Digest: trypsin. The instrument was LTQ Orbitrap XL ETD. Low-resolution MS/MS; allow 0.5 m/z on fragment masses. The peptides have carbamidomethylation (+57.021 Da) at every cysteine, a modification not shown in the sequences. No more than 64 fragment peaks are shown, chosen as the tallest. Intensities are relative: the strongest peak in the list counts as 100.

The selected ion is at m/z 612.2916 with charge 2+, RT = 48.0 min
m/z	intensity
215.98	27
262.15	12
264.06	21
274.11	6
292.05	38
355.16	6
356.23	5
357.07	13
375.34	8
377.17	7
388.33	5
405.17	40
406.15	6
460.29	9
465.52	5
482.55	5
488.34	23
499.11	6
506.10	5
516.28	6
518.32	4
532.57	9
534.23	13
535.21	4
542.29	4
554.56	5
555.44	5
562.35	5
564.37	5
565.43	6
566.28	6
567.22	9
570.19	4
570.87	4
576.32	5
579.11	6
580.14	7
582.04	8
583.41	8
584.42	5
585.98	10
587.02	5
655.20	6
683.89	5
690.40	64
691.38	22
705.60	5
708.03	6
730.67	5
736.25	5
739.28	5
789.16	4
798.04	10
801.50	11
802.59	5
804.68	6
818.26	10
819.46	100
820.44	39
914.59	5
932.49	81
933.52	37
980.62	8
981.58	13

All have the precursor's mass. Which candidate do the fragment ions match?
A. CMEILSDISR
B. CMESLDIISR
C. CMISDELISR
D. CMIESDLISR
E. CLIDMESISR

CMIESDLISR, option D. Counting the matched b and y ions gives 7 for A, 7 for B, 9 for C, 11 for D and 4 for E.

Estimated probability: 0.99
Assignments: 262.15 -> y2, 264.06 -> a2, 274.11 -> b2-H2O, 292.05 -> b2, 375.34 -> y3, 377.17 -> a3, 405.17 -> b3, 406.15 -> b3 13C, 488.34 -> y4, 516.28 -> b4-H2O, 532.57 -> y9^2+, 534.23 -> b4, 535.21 -> b4 13C, 690.40 -> y6, 691.38 -> y6 13C, 736.25 -> b6, 801.50 -> y7-H2O, 802.59 -> y7-H2O 13C, 819.46 -> y7, 820.44 -> y7 13C, 914.59 -> y8-H2O, 932.49 -> y8, 933.52 -> y8 13C